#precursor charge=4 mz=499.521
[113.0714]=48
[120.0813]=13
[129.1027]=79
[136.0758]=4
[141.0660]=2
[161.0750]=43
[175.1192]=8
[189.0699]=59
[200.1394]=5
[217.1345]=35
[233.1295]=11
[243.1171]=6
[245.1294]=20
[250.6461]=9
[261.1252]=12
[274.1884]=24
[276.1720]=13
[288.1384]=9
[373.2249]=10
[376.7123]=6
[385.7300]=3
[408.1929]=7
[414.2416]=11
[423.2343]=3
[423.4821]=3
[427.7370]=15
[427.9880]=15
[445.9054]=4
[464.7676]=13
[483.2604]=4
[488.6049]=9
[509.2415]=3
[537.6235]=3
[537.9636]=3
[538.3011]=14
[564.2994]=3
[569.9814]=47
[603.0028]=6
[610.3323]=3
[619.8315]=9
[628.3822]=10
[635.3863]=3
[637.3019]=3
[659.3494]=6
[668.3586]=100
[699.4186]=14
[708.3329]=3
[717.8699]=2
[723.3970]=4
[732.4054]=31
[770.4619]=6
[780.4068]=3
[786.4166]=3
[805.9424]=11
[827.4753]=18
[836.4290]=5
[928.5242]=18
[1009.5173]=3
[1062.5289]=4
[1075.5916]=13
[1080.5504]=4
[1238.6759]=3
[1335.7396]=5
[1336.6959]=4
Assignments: y12^2 668.3586 | b2 189.0699 | y15^3 569.9814 | a2 161.0750 | internal PF-CO 217.1345 | y13^2 732.4054 | y2 274.1884 | internal PF 245.1294 | y8 827.4753 | y9 928.5242 | y15^4 427.7370 | y15^4+i 427.9880 | y6 699.4186 | y10^2 538.3011 | y10 1075.5916 | y9^2 464.7676 | imm(F) 120.0813 | internal FK 276.1720 | internal PY 261.1252 | y8^2 414.2416 | internal PY-CO 233.1295 | y14^2 805.9424 | internal PFK 373.2249 | y5 628.3822 | y13^3 488.6049 | b3 288.1384 | y4^2 250.6461 | y11^2 619.8315 | y1 175.1192 | internal PYF 408.1929 | y7 770.4619 | y16^3 603.0028 | y12-H2O^2 659.3494 | internal AK 200.1394 | y13-H2O^2 723.3970 | y4-NH3 483.2604 | imm(Y) 136.0758 | y12^3 445.9054 | y7^2 385.7300 | internal PYFTGA 637.3019 | internal PFKPYF 780.4068 | internal PYFT 509.2415
Matches:
1) GMVPFKPYFTGAAKPEVR (prob. 99%)
PTMs: none
Monoisotopic mass: 1994.0448 Da
Intensity explained: 77%
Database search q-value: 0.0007
Source protein: Alanine--tRNA ligase (alaS, A0A1M6ID53)
Termini: one end was not made by the enzyme
Residues whose order the peaks leave open: G1-M2, P15-E16

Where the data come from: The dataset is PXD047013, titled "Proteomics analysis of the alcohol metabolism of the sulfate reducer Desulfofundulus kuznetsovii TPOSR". Sample origin: Desulfofundulus sp. TPOSR. Experimental condition: strain: TPOSR (DSM 110707); genome: GCF_011393055.1; material: cells; treatment: lactate (20 mM) as electron donor; time: mid-exponential phase. Enzyme used for proteolysis: trypsin. Mass spectrometer Orbitrap Exploris 480, fragmentation HCD.